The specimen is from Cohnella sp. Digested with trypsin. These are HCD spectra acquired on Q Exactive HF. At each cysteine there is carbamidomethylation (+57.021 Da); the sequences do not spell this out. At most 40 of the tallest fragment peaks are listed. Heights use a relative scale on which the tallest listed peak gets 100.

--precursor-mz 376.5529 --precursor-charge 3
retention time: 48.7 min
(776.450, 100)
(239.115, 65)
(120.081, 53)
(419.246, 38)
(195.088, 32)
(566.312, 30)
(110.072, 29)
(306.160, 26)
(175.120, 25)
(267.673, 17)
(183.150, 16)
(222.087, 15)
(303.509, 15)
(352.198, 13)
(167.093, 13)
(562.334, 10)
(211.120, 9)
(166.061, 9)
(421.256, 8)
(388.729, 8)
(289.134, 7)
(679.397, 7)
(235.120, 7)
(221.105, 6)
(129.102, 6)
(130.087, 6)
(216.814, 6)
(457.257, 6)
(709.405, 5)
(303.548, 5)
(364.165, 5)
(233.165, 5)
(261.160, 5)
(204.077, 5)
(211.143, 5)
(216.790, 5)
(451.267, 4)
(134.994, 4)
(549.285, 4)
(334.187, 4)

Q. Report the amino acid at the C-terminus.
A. Arginine, symbol R.

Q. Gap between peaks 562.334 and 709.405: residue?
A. A residue mass of 147.068, that of phenylalanine (F), matches the observed gap of 147.071.

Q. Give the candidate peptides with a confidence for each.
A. LTHPLFLMR
ID confidence: very high

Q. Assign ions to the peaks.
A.
  175.120 y1
  306.160 y2
  419.246 y3
  566.312 y4
  679.397 y5
  776.450 y6
  388.729 y6^2
  457.257 y7^2
  352.198 b3
  562.334 b5
  709.405 b6
  289.134 y2-17
  549.285 y4-17
  334.187 b3-18
  183.150 int(PL-28)
  211.120 int(TH-28)
  211.143 int(PL)
  221.105 int(TH-18)
  233.165 int(LF-28)
  235.120 int(HP)
  239.115 int(TH)
  261.160 int(LF)
  110.072 immonium H
  120.081 immonium F

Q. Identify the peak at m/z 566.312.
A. The identity of the m/z 566.312 peak is y4: the last 4 residues (FLMR), charge 1+.

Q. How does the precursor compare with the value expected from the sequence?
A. The expected m/z is 376.5513, making the error +4.2 ppm.

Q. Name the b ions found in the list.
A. b3, b5 and b6.